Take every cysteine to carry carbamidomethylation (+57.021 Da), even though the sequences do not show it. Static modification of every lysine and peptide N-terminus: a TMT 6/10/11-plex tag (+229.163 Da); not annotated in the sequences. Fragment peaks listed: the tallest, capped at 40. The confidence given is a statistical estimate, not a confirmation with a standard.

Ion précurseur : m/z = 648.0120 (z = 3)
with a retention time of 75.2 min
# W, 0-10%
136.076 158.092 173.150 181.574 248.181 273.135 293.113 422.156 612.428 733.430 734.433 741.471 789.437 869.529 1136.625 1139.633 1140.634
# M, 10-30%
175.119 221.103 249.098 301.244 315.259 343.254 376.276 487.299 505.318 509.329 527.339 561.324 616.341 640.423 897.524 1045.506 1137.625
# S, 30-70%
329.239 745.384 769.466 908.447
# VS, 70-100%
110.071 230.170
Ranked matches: {"VPTLEQHYEELQAR": "firm, 99%"}
Molecular formula: C83[13C]4H137N22[15N]O27
Calculated monoisotopic mass: 1941.0159 Da
Mass error: -0.9 ppm
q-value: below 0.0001
Protein match: Spectrin beta chain (Sptbn2, Q68FG2)
Location: 827-840
Ions assigned: cleaved tag at 230.17; immonium H at 110.07; y7 at 908.45; b1 at 329.24; y6 at 745.38; b5 at 769.47; b3 at 527.34; a1 at 301.24; b4 at 640.42; b6 at 897.52; y1 at 175.12; y8 at 1045.51; y5 at 616.34; y4 at 487.30; b3-H2O at 509.33; a4 at 612.43; immonium Y at 136.08; internal YE at 293.11; y1-NH3 at 158.09; a6 at 869.53; internal YEE at 422.16; a5 at 741.47

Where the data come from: The material is from Mus musculus. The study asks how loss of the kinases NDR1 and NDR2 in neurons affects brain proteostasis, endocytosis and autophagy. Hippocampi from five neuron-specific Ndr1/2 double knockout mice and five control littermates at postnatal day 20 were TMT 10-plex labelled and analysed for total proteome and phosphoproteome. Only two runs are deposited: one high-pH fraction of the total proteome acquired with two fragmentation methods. Sample details: strain: C57BL/6J background; material: hippocampus; time: postnatal day 20; extract: total proteome (phospho-enrichment flow-through), high-pH reversed-phase fraction; tmt mix: 5 control and 5 Ndr1/2 double knockout hippocampi; fraction: high-pH fraction 4. Proteins were digested with trypsin. Tandem mass spectra were obtained on Orbitrap Eclipse by means of HCD fragmentation.